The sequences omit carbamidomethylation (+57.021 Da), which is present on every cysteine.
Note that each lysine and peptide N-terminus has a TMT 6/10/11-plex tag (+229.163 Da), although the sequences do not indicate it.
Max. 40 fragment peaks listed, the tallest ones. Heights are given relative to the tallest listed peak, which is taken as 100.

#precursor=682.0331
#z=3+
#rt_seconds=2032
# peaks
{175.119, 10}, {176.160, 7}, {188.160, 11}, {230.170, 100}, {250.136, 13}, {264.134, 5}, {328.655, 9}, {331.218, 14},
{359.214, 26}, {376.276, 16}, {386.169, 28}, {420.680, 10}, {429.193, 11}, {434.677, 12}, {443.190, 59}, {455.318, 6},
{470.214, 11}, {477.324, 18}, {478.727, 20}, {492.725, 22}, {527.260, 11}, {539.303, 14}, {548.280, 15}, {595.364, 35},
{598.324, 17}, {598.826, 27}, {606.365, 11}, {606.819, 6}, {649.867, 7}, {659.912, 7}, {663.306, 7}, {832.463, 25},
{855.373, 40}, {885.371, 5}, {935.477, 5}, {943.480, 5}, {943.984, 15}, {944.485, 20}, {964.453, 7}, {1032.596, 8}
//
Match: EYW[+31.9898]DKPEETK, very likely
Theoretical neutral mass: 2043.0769 Da; Share of listed intensity explained: 42%; Source protein: Malonate--CoA ligase ACSF3, mitochondrial (Acsf3, Q3URE1); Residues: 433-442; Species: Mus musculus
Matched peaks: 376.276 y1; 477.324 y2; 606.365 y3; 832.463 y5; 595.364 y6^2; 359.214 b1; 855.373 b4; 606.819 b5^2; 331.218 a1; 230.170 tag ion

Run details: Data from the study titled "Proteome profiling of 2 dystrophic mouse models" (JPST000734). Sample: Mus musculus. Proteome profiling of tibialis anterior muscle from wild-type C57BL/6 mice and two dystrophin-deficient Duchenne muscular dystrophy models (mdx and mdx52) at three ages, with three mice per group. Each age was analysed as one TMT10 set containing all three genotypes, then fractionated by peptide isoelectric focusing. Cleaved with trypsin. MS2 spectra: HCD, acquired on Q Exactive.